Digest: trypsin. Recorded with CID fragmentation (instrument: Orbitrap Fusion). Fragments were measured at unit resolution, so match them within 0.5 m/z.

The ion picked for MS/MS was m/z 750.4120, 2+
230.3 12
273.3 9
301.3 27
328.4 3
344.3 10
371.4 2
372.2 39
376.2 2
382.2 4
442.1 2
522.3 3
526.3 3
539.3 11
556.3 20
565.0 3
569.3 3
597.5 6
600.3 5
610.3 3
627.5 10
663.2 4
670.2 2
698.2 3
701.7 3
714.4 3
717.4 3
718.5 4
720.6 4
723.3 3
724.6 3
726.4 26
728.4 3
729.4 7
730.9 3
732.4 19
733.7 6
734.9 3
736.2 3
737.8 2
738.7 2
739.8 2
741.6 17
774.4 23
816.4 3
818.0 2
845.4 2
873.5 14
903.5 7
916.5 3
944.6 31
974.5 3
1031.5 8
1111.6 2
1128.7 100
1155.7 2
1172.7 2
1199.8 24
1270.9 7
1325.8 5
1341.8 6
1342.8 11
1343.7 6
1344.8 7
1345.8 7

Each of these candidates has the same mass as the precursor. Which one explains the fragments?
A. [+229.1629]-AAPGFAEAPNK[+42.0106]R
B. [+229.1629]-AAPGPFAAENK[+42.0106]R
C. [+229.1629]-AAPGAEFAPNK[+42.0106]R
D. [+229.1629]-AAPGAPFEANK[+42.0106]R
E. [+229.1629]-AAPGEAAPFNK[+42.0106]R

The peptide is [+229.1629]-AAPGAEFAPNK[+42.0106]R (C). Matching b and y ions: 16 for A, 12 for B, 20 for C, 14 for D and 15 for E.

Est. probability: 99%
Matched peaks: a1+ = 273.3, b1+ = 301.3, y2-NH3+ = 328.4, a2+ = 344.3, b2+ = 372.2, b4+ = 526.3, y4-NH3+ = 539.3, y4+ = 556.3, y10++ = 565.0, a5+ = 569.3, b5+ = 597.5, y11++ = 600.3, y5+ = 627.5, b6+ = 726.4, parent-H2O++ = 741.6, y6+ = 774.4, a7+ = 845.4, b7+ = 873.5, y7+ = 903.5, a8+ = 916.5, b8+ = 944.6, y8+ = 974.5, y9+ = 1031.5, y10-NH3+ = 1111.6, y10+ = 1128.7, b10+ = 1155.7, y11+ = 1199.8, b11+ = 1325.8